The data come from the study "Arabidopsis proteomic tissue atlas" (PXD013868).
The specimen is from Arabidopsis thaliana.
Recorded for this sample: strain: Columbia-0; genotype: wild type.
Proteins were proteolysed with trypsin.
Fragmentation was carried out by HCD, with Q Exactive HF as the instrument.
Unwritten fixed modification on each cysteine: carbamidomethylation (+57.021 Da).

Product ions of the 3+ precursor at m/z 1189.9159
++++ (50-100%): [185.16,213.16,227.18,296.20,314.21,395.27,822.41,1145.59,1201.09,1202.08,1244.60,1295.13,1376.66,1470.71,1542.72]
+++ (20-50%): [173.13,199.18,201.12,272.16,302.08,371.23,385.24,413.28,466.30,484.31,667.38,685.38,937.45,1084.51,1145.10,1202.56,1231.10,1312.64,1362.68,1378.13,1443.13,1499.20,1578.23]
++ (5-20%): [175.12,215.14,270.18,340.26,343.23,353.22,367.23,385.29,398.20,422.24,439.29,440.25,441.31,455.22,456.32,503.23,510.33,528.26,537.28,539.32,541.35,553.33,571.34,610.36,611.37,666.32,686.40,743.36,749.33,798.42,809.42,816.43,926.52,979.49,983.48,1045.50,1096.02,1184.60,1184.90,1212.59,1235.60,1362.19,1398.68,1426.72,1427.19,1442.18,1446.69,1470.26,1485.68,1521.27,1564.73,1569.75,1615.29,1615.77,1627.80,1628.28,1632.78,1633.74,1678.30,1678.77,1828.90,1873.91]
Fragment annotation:
- 175.12: y1+
- 537.28: y4+
- 666.32: y5+
- 822.41: y7+
- 937.45: y8+
- 1084.51: y9+
- 1212.59: y10+
- 1398.68: y12+
- 1485.68: y13+
- 743.36: y13++
- 1632.78: y14+
- 1873.91: y16+
- 1045.50: y18++
- 1096.02: y19++
- 1201.09: y21++
- 1244.60: y22++
- 1295.13: y23++
- 1376.66: y24++
- 1442.18: y25++
- 1470.71: y26++
- 1499.20: y27++
- 1542.72: y28++
- 1578.23: y29++
- 1678.30: y31++
- 213.16: b2+
- 314.21: b3+
- 413.28: b4+
- 484.31: b5+
- 571.34: b6+
- 685.38: b8+
- 816.43: b9+
- 979.49: b10+
- 1235.60: y22-H2O++
- 1569.75: y29-NH3++
- 296.20: b3-H2O+
- 395.27: b4-H2O+
- 466.30: b5-H2O+
- 553.33: b6-H2O+
- 610.36: b7-H2O+
- 667.38: b8-H2O+
- 798.42: b9-H2O+
- 185.16: a2+
- 456.32: a5+
- 173.13: internal TV-CO
- 201.12: internal TV
- 215.14: internal IT
- 272.16: internal TVA
Peptide: VITVASGGMYTSPLTTDLQFSGEKFDGVEQYAR (99%)
Mods: none; Chemical formula: C158H243N39O53S; Calculated monoisotopic mass: 3566.7239 Da; Precursor error: +0.5 ppm; Explained intensity: 63%; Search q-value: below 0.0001; Observed mass: 3566.726 Da; Order not shown by the fragments: V1-I2, P13-L14, T16-D17, L18-Q19, G22-E23, G27-V28, Q30-A32